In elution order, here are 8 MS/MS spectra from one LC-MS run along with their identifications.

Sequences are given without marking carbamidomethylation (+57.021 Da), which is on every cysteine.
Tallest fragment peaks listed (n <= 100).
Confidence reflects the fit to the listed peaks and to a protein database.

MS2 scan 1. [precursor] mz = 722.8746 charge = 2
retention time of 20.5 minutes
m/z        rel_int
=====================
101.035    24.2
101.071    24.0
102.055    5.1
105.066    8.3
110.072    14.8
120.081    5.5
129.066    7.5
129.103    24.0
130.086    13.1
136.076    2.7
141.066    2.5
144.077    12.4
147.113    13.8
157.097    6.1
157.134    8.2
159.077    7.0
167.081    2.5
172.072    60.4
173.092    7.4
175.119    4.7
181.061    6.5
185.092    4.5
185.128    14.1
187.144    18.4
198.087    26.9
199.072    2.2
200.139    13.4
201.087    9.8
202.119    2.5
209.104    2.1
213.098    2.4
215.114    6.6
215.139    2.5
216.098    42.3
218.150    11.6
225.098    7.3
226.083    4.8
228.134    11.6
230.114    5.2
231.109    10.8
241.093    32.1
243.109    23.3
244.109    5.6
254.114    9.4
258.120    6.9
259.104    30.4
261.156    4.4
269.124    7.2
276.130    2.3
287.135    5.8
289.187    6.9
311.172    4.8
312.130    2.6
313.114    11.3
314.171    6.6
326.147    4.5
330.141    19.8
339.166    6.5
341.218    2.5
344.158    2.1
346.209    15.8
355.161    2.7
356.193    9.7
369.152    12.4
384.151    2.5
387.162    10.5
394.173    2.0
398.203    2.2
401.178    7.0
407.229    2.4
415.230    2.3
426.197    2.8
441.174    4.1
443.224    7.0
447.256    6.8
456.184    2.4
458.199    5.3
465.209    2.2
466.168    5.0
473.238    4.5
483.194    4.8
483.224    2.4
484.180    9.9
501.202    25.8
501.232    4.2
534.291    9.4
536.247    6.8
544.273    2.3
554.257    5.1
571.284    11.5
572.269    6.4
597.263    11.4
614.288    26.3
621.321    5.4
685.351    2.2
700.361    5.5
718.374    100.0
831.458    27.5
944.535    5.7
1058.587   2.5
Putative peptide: (+43.01)-GASQNIIPSSTGAAK (confidence 0.85)
Monoisotopic mass: 1443.7318 Da
Precursor mass error: +2.0 ppm
Bond coverage: 14 of 14
Measured neutral mass: 1443.735 Da
Order taken from the database: none
Assignments: 101.035 is b1 | 101.071 is immonium Q | 129.066 is GA internal | 129.103 is y1-18 | 130.086 is y1-17 | 141.066 is AS-18 internal | 144.077 is a2 | 147.113 is y1 | 157.097 is PS-28 internal | 159.077 is AS internal | 167.081 is PS-18 internal | 172.072 is b2 | 185.092 is PS internal | 198.087 is SQ-18 internal | 200.139 is y2-18 | 215.114 is QN-28 internal | 216.098 is SQ internal | 218.150 is y2 | 228.134 is NI internal | 230.114 is TGA internal | 231.109 is a3 | 241.093 is b3-18 | 243.109 is QN internal | 259.104 is b3 | 269.124 is ASQ-18 internal | 287.135 is ASQ internal | 289.187 is y3 | 312.130 is SQN-18 internal | 330.141 is SQN internal | 341.218 is NII internal | 346.209 is y4 | 356.193 is QNI internal | 369.152 is b4-18 | 387.162 is b4 | 401.178 is ASQN internal | 407.229 is y9-18^2 | 443.224 is SQNI internal | 447.256 is y5 | 483.194 is b5-18 | 484.180 is b5-17 | 501.202 is b5 | 501.232 is PSSTGA internal | 534.291 is y6 | 597.263 is b6-17 | 614.288 is b6 | 621.321 is y7 | 700.361 is y8-18 | 718.374 is y8 | 831.458 is y9 | 944.535 is y10 | 1058.587 is y11

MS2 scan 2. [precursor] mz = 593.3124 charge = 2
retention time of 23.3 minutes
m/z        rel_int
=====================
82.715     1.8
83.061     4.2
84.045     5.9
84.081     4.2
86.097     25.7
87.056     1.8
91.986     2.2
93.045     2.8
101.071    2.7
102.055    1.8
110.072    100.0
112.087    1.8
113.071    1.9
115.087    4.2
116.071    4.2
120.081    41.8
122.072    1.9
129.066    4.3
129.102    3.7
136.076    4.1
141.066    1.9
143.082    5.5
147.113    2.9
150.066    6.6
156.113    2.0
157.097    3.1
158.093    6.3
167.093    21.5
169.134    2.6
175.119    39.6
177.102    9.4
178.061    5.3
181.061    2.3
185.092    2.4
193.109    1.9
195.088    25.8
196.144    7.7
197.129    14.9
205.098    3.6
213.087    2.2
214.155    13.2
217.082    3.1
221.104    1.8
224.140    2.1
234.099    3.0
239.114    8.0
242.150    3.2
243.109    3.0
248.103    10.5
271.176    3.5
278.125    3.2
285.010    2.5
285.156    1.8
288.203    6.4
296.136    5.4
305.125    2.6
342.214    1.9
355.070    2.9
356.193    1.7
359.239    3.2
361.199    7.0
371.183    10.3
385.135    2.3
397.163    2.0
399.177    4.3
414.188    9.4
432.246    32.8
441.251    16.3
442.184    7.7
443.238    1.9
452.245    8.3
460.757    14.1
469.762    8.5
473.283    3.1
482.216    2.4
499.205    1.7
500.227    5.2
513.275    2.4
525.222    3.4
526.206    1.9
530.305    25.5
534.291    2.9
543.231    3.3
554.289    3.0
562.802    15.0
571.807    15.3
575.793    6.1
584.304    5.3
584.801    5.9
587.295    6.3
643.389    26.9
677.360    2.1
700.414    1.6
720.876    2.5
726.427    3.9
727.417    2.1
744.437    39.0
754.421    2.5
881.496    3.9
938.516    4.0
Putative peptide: (+43.01)-GFGHTLGNALR (confidence 0.85)
Monoisotopic mass: 1184.6051 Da
Precursor mass error: +4.4 ppm
Bond coverage: 9 of 10
Taxon: Vibrio anguillarum
Measured neutral mass: 1184.610 Da
Order taken from the database: G1-F2
Assignments: 86.097 is immonium L/I | 87.056 is immonium N | 110.072 is immonium H | 112.087 is immonium R-17 | 120.081 is immonium F | 158.093 is y1-17 | 167.093 is GH-28 internal | 175.119 is y1 | 177.102 is FG-28 internal | 195.088 is GH internal | 205.098 is FG internal | 221.104 is HT-18 internal | 239.114 is HT internal | 243.109 is GNA internal | 248.103 is b2 | 271.176 is y2-17 | 278.125 is GHT-18 internal | 285.156 is LGN internal | 288.203 is y2 | 296.136 is GHT internal | 305.125 is b3 | 342.214 is y3-17 | 356.193 is LGNA internal | 359.239 is y3 | 414.188 is a4 | 432.246 is y8-18^2 | 441.251 is y8^2 | 442.184 is b4 | 460.757 is y9-18^2 | 469.762 is y9^2 | 473.283 is y4 | 513.275 is y5-17 | 525.222 is b5-18 | 530.305 is y5 | 534.291 is y10-18^2 | 543.231 is b5 | 584.304 is parent-18^2 | 584.801 is parent-17^2 | 643.389 is y6 | 726.427 is y7-18 | 744.437 is y7 | 881.496 is y8 | 938.516 is y9

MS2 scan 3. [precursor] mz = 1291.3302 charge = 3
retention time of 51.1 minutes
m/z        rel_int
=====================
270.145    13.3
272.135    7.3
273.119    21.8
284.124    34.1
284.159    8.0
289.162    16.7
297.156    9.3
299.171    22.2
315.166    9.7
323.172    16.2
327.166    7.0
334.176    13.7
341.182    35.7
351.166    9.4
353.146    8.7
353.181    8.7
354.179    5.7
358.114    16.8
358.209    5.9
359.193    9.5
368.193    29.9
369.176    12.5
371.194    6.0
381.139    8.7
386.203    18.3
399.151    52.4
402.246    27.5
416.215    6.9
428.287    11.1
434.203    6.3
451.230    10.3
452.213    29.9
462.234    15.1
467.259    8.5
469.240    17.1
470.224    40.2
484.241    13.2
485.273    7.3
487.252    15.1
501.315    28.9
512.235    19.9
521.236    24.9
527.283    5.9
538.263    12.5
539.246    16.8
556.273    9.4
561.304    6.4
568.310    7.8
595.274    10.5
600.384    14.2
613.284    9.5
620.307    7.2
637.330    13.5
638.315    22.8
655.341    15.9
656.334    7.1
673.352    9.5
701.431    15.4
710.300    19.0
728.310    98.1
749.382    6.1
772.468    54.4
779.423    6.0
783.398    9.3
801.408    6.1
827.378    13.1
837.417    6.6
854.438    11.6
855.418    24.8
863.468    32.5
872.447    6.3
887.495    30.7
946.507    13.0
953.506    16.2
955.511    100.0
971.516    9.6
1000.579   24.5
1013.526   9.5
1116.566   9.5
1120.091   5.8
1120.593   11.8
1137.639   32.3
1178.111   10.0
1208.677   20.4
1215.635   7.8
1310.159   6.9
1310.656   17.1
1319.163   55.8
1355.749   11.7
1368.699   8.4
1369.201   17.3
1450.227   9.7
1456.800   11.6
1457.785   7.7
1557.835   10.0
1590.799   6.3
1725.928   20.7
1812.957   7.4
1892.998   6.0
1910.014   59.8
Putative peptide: QGSITSVQAVYVPADDLTDPSPATTFAHLDATVVLNR selected as M+2 (confidence 0.99)
Monoisotopic mass: 3868.9483 Da
Bond coverage: 26 of 36
Taxon: Vibrio anguillarum
Measured neutral mass: 3870.969 Da (M+2 peak)
Order taken from the database: Q1-S3, S6-V7, P13-D16, L17-D19, P22-A23, N36-R37
Assignments: 270.145 is PAT internal | 272.135 is y2-17 | 273.119 is b3 | 284.124 is PAD internal | 289.162 is y2 | 297.156 is SVQ-18 internal | 299.171 is VQA internal | 315.166 is SVQ internal | 334.176 is AVY internal | 353.181 is PSPA internal | 358.209 is a4 | 359.193 is GSIT internal | 368.193 is b4-18 | 369.176 is b4-17 | 371.194 is PATT internal | 386.203 is b4 | 399.151 is PADD internal | 402.246 is y3 | 416.215 is TSVQ internal | 462.234 is QAVY internal | 469.240 is b5-18 | 470.224 is b5-17 | 487.252 is b5 | 501.315 is y4 | 512.235 is PADDL internal | 556.273 is b6-18 | 600.384 is y5 | 613.284 is PADDLT internal | 655.341 is b7-18 | 673.352 is b7 | 701.431 is y6 | 772.468 is y7 | 779.423 is y14^2 | 783.398 is b8-18 | 801.408 is b8 | 854.438 is b9-18 | 855.418 is b9-17 | 863.468 is y16^2 | 872.447 is b9 | 887.495 is y8 | 946.507 is y18-18^2 | 953.506 is b10-18 | 955.511 is y18^2 | 971.516 is b10 | 1000.579 is y9 | 1116.566 is b11-18 | 1120.091 is y21^2 | 1120.593 is y21^2 iso1 | 1137.639 is y10 | 1208.677 is y11 | 1215.635 is b12-18 | 1310.159 is y25-18^2 | 1310.656 is y25-17^2 | 1319.163 is y25^2 | 1355.749 is y12 | 1368.699 is y26^2 | 1369.201 is y26^2 iso1 | 1450.227 is y27^2 | 1456.800 is y13 | 1557.835 is y14 | 1590.799 is y30-17^2 | 1725.928 is y16 | 1812.957 is y17 | 1892.998 is y18-17 | 1910.014 is y18

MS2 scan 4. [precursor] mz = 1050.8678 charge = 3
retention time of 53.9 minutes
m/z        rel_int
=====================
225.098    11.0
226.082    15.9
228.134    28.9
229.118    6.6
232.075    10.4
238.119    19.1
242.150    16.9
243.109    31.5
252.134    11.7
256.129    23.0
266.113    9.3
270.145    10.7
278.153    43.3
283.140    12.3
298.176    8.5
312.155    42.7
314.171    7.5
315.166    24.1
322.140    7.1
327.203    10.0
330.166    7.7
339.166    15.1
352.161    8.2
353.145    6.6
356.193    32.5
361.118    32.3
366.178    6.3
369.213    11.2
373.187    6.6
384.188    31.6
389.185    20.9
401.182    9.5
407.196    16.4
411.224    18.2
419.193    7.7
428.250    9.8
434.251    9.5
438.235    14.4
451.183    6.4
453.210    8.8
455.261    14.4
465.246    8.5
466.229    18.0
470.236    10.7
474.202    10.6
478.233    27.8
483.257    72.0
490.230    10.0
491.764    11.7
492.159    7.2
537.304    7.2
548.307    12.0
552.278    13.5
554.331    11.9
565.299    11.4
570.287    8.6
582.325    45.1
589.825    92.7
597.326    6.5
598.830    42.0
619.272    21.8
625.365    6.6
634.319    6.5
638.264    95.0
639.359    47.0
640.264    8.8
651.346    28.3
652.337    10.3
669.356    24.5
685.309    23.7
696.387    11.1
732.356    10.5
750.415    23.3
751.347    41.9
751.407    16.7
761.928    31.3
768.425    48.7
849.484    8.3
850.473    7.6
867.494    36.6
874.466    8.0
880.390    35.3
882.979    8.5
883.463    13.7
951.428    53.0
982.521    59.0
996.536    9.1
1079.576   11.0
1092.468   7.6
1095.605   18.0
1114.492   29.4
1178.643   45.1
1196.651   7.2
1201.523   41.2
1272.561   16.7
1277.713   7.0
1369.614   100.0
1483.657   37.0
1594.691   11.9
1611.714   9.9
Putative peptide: VPTANVSVVDLTVNLQNP(+15.99)ASYAEICAEMK selected as M+1 (confidence 0.90)
Monoisotopic mass: 3148.5421 Da
Bond coverage: 20 of 28
Measured neutral mass: 3149.582 Da (M+1 peak)
Order taken from the database: V1-T3, V13-P18, M28-K29
Assignments: 228.134 is NL internal | 229.118 is DL internal | 232.075 is CA internal | 242.150 is LQ internal | 243.109 is QN internal | 252.134 is PTA-18 internal | 270.145 is PTA internal | 278.153 is y2 | 298.176 is b3 | 312.155 is DLT-18 internal | 314.171 is VVD internal | 315.166 is TVN internal | 322.140 is ASY internal | 327.203 is VNL internal | 330.166 is DLT internal | 356.193 is NLQ internal | 361.118 is CAE internal | 369.213 is b4 | 384.188 is PTAN internal | 389.185 is y3-18 | 407.196 is y3 | 428.250 is LTVN internal | 451.183 is SYAE internal | 455.261 is a5 | 465.246 is b5-18 | 466.229 is b5-17 | 470.236 is NLQN internal | 474.202 is AEIC internal | 478.233 is y4 | 483.257 is b5 | 492.159 is CAEM internal | 554.331 is a6 | 565.299 is b6-17 | 570.287 is PTANVS internal | 582.325 is b6 | 638.264 is y5 | 651.346 is b7-18 | 669.356 is b7 | 750.415 is b8-18 | 751.347 is y6 | 768.425 is b8 | 849.484 is b9-18 | 850.473 is b9-17 | 867.494 is b9 | 880.390 is y7 | 951.428 is y8 | 982.521 is b10 | 1095.605 is b11 | 1114.492 is y9 | 1178.643 is b12-18 | 1196.651 is b12 | 1201.523 is y10 | 1272.561 is y11 | 1277.713 is b13-18

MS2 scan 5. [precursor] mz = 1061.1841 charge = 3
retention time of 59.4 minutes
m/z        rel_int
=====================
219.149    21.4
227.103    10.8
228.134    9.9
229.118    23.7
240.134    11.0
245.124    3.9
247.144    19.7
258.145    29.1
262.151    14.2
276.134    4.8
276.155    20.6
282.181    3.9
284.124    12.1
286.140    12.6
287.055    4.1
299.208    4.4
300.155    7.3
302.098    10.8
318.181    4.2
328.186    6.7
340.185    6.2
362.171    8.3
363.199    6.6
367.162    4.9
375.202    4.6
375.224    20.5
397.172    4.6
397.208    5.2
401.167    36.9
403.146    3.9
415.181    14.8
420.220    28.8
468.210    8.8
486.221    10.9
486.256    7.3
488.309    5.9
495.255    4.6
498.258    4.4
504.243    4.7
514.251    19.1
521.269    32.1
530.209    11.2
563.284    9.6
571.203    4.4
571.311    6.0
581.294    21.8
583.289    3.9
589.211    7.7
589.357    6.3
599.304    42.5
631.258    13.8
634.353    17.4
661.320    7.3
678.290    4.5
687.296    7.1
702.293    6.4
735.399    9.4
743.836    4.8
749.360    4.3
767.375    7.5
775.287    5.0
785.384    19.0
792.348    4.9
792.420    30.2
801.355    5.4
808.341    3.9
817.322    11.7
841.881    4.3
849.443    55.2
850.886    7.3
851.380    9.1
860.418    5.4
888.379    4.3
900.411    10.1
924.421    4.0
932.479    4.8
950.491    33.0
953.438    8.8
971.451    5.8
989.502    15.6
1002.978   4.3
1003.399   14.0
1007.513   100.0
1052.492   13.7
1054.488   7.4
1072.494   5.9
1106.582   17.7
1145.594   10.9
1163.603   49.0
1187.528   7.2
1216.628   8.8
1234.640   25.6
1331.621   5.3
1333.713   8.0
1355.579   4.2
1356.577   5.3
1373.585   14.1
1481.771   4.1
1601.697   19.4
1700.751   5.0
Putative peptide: TTGPEIWDATDGEIDVFVAGVGTGGTLTGTSR selected as M+1 (confidence 0.99)
Monoisotopic mass: 3179.5259 Da
Bond coverage: 23 of 31
Taxon: Vibrio anguillarum
Measured neutral mass: 3180.530 Da (M+1 peak)
Order taken from the database: T1-E5, G12-E13, I14-D15, V16-F17, S31-R32
Assignments: 219.149 is VF-28 internal | 227.103 is PE internal | 228.134 is VAG internal | 229.118 is ID internal | 240.134 is VGT-18 internal | 245.124 is y2-17 | 247.144 is VF internal | 258.145 is VGT internal | 262.151 is y2 | 284.124 is GPE internal | 300.155 is GEI internal | 302.098 is DGE internal | 318.181 is FVA internal | 328.186 is IDV internal | 340.185 is PEI internal | 362.171 is DVF internal | 363.199 is y3 | 375.202 is FVAG internal | 397.208 is GPEI internal | 403.146 is DATD internal | 415.181 is DGEI internal | 420.220 is y4 | 468.210 is b5-18 | 486.221 is b5 | 495.255 is y11-18^2 | 504.243 is y5-17 | 521.269 is y5 | 571.311 is a6 | 581.294 is b6-18 | 599.304 is b6 | 634.353 is y6 | 735.399 is y7 | 767.375 is b7-18 | 785.384 is b7 | 792.420 is y8 | 849.443 is y9 | 900.411 is b8 | 932.479 is y10-18 | 950.491 is y10 | 953.438 is b9-18 | 971.451 is b9 | 989.502 is y11-18 | 1007.513 is y11 | 1054.488 is b10-18 | 1072.494 is b10 | 1106.582 is y12 | 1145.594 is y13-18 | 1163.603 is y13 | 1187.528 is b11 | 1216.628 is y14-18 | 1234.640 is y14 | 1333.713 is y15 | 1355.579 is b13-18 | 1356.577 is b13-18 iso1 | 1373.585 is b13 | 1601.697 is b15

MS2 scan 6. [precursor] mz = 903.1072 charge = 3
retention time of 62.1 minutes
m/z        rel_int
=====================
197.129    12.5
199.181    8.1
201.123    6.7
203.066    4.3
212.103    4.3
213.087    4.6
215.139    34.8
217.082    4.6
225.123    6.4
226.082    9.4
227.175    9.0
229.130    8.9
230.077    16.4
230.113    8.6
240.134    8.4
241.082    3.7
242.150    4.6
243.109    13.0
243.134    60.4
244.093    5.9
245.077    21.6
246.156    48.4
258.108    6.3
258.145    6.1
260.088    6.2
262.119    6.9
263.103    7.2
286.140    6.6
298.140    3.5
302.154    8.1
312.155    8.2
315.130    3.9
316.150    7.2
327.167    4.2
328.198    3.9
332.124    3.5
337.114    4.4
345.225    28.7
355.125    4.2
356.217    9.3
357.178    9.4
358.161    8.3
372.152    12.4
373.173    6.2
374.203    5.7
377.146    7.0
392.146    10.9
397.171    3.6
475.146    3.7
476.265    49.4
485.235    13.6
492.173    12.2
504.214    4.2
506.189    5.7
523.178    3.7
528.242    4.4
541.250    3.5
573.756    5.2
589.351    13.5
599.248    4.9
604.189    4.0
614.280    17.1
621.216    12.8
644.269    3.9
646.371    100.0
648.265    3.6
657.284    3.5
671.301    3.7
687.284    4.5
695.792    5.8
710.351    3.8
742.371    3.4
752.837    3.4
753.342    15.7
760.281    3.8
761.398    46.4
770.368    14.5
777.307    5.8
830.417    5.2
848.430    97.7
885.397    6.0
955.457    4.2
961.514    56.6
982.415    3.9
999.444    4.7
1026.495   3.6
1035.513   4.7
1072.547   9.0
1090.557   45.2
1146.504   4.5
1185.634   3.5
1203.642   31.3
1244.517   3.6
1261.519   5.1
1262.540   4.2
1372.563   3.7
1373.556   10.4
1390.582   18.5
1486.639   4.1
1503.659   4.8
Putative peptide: IENQEGVDNFDEILELSDGIMVAR selected as M+1 (confidence 0.99)
Monoisotopic mass: 2705.2854 Da
Bond coverage: 20 of 23
Taxon: Vibrio anguillarum
Measured neutral mass: 2706.300 Da (M+1 peak)
Order taken from the database: I1-E2, D11-E12, A23-R24
Assignments: 199.181 is IL-28 internal | 201.123 is LS internal | 203.066 is SD internal | 215.139 is a2 | 217.082 is DE-28 internal | 225.123 is b2-18 | 226.082 is EN-18 internal | 227.175 is IL internal | 229.130 is y2-17 | 230.077 is DN internal | 230.113 is QE-28 internal | 243.109 is NQ internal | 243.134 is b2 | 244.093 is EN internal | 245.077 is DE internal | 246.156 is y2 | 258.108 is QE internal | 260.088 is SDG internal | 262.119 is NF internal | 263.103 is FD internal | 286.140 is EGV internal | 298.140 is LSD-18 internal | 302.154 is GIM internal | 315.130 is QEG internal | 316.150 is LSD internal | 328.198 is y3-17 | 345.225 is y3 | 356.217 is EIL internal | 357.178 is b3 | 358.161 is DEI internal | 372.152 is ENQ internal | 373.173 is LSDG internal | 377.146 is DNF internal | 392.146 is FDE internal | 476.265 is y4 | 485.235 is b4 | 492.173 is DNFD internal | 506.189 is NFDE internal | 589.351 is y5 | 614.280 is b5 | 646.371 is y6 | 671.301 is b6 | 742.371 is a7 | 753.342 is b7-17 | 761.398 is y7 | 770.368 is b7 | 830.417 is y8-18 | 848.430 is y8 | 885.397 is b8 | 961.514 is y9 | 982.415 is b9-17 | 999.444 is b9 | 1072.547 is y10-18 | 1090.557 is y10 | 1146.504 is b10 | 1185.634 is y11-18 | 1203.642 is y11 | 1244.517 is b11-17 | 1372.563 is b12-18 | 1373.556 is b12-17 | 1390.582 is b12 | 1486.639 is b13-17 | 1503.659 is b13

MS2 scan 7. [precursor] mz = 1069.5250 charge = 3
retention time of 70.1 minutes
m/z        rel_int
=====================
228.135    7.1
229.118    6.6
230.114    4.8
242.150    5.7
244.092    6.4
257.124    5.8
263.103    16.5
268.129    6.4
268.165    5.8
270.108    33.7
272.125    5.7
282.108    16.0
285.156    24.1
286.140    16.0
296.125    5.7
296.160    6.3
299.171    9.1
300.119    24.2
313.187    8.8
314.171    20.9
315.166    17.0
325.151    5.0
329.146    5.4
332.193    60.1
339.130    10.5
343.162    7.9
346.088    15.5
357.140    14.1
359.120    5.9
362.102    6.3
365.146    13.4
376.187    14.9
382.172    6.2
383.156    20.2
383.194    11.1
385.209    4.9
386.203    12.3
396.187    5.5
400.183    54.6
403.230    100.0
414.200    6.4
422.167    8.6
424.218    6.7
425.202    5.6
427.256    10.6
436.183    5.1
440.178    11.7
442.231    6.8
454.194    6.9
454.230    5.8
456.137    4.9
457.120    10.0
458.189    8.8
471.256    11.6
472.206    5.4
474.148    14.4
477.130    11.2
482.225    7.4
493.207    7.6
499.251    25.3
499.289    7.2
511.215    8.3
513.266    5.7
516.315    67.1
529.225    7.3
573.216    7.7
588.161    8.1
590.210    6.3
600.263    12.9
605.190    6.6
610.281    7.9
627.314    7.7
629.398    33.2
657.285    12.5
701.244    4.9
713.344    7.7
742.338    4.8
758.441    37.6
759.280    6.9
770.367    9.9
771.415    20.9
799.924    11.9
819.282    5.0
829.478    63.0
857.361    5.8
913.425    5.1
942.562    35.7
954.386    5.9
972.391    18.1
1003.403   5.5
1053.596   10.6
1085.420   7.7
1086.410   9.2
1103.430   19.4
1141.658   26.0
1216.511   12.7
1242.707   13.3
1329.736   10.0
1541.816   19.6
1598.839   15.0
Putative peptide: NVADVQDDDM(+15.99)IFDLGPDSTAQLAEIIANAK selected as M+1 (confidence 0.90)
Monoisotopic mass: 3204.5133 Da
Bond coverage: 19 of 29
Taxon: Vibrio anguillarum
Measured neutral mass: 3205.553 Da (M+1 peak)
Order taken from the database: N1-A3, M10-L14, P16-D17, A20-Q21, N28-K30
Assignments: 228.135 is VQ internal | 229.118 is DL internal | 242.150 is QL internal | 244.092 is QD internal | 257.124 is ANA internal | 263.103 is FD internal | 268.129 is b3-17 | 268.165 is LGP internal | 270.108 is GPD internal | 282.108 is PDS-18 internal | 285.156 is b3 | 286.140 is VAD internal | 296.160 is LAE-18 internal | 299.171 is IAN internal | 300.119 is PDS internal | 313.187 is AQL internal | 314.171 is LAE internal | 315.166 is y3-17 | 332.193 is y3 | 343.162 is DVQ internal | 346.088 is DDD internal | 357.140 is GPDS internal | 359.120 is QDD internal | 376.187 is IFD internal | 382.172 is b4-18 | 383.156 is b4-17 | 383.194 is DLGP internal | 385.209 is VADV internal | 386.203 is y4-17 | 400.183 is b4 | 403.230 is y4 | 414.200 is ADVQ internal | 427.256 is LAEI internal | 442.231 is QLAE internal | 458.189 is DVQD internal | 471.256 is a5 | 472.206 is PDSTA internal | 474.148 is QDDD internal | 482.225 is b5-17 | 499.251 is b5 | 499.289 is y5-17 | 516.315 is y5 | 600.263 is PDSTAQ internal | 610.281 is b6-17 | 627.314 is b6 | 629.398 is y6 | 742.338 is b7 | 758.441 is y7 | 771.415 is y15^2 | 799.924 is y16^2 | 829.478 is y8 | 857.361 is b8 | 942.562 is y9 | 954.386 is b9-18 | 972.391 is b9 | 1053.596 is y10-17 | 1141.658 is y11 | 1242.707 is y12 | 1329.736 is y13 | 1541.816 is y15 | 1598.839 is y16

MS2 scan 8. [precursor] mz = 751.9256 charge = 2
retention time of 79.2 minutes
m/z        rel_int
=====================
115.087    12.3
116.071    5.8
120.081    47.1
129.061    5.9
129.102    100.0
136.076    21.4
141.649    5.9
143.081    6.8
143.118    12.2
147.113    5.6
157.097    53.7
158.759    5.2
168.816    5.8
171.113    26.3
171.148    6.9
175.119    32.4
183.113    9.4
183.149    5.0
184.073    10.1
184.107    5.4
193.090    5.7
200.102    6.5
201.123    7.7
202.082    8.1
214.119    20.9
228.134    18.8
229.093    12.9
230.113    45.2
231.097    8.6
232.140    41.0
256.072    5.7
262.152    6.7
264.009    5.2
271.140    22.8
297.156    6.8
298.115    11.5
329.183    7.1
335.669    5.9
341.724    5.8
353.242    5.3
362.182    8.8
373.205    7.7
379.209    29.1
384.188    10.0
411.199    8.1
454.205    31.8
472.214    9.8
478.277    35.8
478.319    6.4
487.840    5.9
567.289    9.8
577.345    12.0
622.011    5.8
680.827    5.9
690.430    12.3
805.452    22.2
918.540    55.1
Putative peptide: (+43.01)-LGGNSLLDLVVFGR (confidence 0.90)
Monoisotopic mass: 1501.8253 Da
Precursor mass error: +7.6 ppm
Bond coverage: 12 of 13
Taxon: Vibrio anguillarum
Measured neutral mass: 1501.837 Da
Order taken from the database: N4-S5
Assignments: 120.081 is immonium F | 129.102 is a1 | 157.097 is b1 | 175.119 is y1 | 183.113 is SL-18 internal | 184.073 is NS-18 internal | 201.123 is SL internal | 202.082 is NS internal | 214.119 is b2 | 229.093 is GGN internal | 232.140 is y2 | 271.140 is b3 | 362.182 is y3-17 | 379.209 is y3 | 454.205 is b5-18 | 472.214 is b5 | 478.277 is y4 | 567.289 is b6-18 | 577.345 is y5 | 690.430 is y6 | 805.452 is y7 | 918.540 is y8

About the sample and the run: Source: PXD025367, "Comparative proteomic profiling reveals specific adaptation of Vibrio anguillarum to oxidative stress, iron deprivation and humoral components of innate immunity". The biological source of the sample is Vibrio anguillarum. The study examines how the fish pathogen Vibrio anguillarum adapts its proteome to conditions mimicking vibriosis: growth phase, oxidative stress, iron limitation and exposure to salmon serum (complement). Cell pellets and secretomes were profiled by label-free proteomics. Protease for the digest: trypsin. Acquisition details: instrument Q Exactive, fragmentation HCD.